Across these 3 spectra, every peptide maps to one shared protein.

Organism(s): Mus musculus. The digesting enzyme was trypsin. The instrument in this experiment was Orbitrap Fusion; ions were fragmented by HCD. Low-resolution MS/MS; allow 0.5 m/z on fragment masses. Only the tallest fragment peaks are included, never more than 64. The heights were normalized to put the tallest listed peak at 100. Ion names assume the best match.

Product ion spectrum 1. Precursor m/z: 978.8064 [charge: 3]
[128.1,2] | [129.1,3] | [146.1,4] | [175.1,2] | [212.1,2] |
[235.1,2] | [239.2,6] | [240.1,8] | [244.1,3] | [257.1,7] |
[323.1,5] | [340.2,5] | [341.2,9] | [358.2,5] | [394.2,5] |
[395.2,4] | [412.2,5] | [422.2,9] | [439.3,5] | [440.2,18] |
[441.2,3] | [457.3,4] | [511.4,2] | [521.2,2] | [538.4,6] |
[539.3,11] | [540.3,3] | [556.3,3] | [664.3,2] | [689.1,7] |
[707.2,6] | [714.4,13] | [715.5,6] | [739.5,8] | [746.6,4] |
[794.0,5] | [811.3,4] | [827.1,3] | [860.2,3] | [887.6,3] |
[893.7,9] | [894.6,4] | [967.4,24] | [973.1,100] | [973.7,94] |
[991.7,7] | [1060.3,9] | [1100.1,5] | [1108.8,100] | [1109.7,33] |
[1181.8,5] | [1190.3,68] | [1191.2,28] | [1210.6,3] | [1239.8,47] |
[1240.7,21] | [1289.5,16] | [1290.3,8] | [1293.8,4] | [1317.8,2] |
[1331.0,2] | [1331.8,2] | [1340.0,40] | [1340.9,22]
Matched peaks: 175.1 [y1+], 714.4 [y6+], 746.6 [y12++], 991.7 [y16++], 1060.3 [y17++], 1108.8 [y18++], 739.5 [y18+++], 1190.3 [y19++], 1239.8 [y20++], 1289.5 [y21++], 1340.0 [y22++], 893.7 [y22+++], 257.1 [b2+], 358.2 [b3+], 457.3 [b4+], 556.3 [b5+], 239.2 [b2-H2O+], 240.1 [b2-NH3+], 340.2 [b3-H2O+], 341.2 [b3-NH3+], 439.3 [b4-H2O+], 440.2 [b4-NH3+], 538.4 [b5-H2O+], 539.3 [b5-NH3+], 973.1 [parent-H2O+++], 441.2 [b4-NH3+ M+1], 540.3 [b5-NH3+ M+1], 715.5 [y6+ M+1]
Assignment: QQTVVYPHMTEEDRYEVDQLQGLR
Confidence: 0.99

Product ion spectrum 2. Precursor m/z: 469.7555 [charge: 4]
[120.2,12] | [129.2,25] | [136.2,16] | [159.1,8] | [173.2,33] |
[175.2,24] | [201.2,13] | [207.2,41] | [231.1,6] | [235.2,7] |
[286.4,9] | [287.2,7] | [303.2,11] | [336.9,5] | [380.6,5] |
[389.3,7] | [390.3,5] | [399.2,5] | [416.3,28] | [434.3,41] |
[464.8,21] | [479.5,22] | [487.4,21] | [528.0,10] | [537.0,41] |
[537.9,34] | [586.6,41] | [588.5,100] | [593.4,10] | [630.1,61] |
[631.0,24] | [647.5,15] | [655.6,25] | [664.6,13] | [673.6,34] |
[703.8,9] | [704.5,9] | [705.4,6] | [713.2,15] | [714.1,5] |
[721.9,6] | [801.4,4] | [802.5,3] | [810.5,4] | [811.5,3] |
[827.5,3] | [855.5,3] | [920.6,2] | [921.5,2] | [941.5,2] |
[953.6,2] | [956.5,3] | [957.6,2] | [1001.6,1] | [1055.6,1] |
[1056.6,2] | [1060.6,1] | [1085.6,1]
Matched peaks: 175.2 [y1+], 303.2 [y2+], 416.3 [y3+], 487.4 [y4+], 588.5 [y5+], 801.4 [y7+], 957.6 [y8+], 479.5 [y8++], 537.0 [y9++], 586.6 [y10++], 630.1 [y11++], 673.6 [y12++], 287.2 [b3+], 434.3 [b4+], 399.2 [y3-NH3+], 528.0 [y9-H2O++], 664.6 [y12-H2O++], 713.2 [y13-H2O++], 120.2 [immonium F], 802.5 [y7+ M+1]
Assignment: KTGFPSSVDRVNTALQR
Confidence: 0.99

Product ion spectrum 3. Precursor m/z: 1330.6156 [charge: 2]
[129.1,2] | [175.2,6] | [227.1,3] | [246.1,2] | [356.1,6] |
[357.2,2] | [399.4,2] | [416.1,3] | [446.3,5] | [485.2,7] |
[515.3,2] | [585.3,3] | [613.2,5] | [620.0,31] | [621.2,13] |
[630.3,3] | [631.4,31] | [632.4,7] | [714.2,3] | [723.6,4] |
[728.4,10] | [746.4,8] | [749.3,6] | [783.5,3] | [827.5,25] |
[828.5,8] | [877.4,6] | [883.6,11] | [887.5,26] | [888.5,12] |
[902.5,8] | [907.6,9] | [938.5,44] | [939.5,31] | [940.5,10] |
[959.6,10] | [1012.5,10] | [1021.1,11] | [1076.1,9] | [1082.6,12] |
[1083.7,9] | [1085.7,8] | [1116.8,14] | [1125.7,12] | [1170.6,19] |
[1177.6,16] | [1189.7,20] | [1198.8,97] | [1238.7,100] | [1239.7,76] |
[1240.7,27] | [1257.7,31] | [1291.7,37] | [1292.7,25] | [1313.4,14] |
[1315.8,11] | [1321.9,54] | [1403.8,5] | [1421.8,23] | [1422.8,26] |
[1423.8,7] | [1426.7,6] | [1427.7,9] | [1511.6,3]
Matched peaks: 246.1 [y2+], 446.3 [y4+], 631.4 [y6+], 746.4 [y7+], 883.6 [y8+], 1012.5 [y9+], 1170.6 [y11+], 1426.7 [y13+], 714.2 [y13++], 1021.1 [y18++], 1085.7 [y19++], 1198.8 [y21++], 620.0 [b5+], 749.3 [b6+], 877.4 [b7+], 1257.7 [b22++], 129.1 [y1-H2O+], 728.4 [y7-H2O+], 1189.7 [y21-H2O++], 1321.9 [parent-H2O++], 621.2 [b5+ M+1], 632.4 [y6+ M+1]
Assignment: YTPEEEQDLEKQGTEHDGQSLVK
Confidence: 0.99

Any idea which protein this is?
Protein ITPRID2 (Itprid2, Q922B9).

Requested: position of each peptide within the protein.
KTGFPSSVDRVNTALQR (680-696), YTPEEEQDLEKQGTEHDGQSLVK (774-796), QQTVVYPHMTEEDRYEVDQLQGLR (981-1004).

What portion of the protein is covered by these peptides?
The peptides cover 64 of the 1252 residues, i.e. 5%.